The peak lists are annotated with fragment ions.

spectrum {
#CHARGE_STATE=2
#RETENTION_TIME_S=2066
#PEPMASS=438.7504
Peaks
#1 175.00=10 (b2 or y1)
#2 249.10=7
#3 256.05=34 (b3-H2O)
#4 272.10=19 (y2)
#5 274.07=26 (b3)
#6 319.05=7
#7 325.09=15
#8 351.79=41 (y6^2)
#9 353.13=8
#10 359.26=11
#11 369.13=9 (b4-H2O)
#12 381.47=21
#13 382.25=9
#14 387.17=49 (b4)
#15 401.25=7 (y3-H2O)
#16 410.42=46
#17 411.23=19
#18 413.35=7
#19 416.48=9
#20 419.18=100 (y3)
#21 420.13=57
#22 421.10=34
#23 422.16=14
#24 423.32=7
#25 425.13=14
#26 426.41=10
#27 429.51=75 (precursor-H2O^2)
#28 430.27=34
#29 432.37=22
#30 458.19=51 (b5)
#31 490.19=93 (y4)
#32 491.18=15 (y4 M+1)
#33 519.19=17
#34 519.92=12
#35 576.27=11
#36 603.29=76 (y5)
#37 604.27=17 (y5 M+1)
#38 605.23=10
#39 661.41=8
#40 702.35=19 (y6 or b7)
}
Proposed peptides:
* SSVLAFPR (very strong, 99%)
Formula: C40H65N11O11
Theoretical neutral mass: 875.4865 Da
Matched intensity: 61%
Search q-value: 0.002
Precursor neutral mass: 875.486 Da
Cleavage: one end was not made by the enzyme
Residues whose order the peaks leave open: P7-R8

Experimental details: Sample details: run type: standard; material: synthetic tryptic peptide pool. These are CID spectra acquired on Orbitrap Fusion ETD. Fragment masses are of low resolution, good to about 0.5 m/z. The sample consists of synthetic peptides.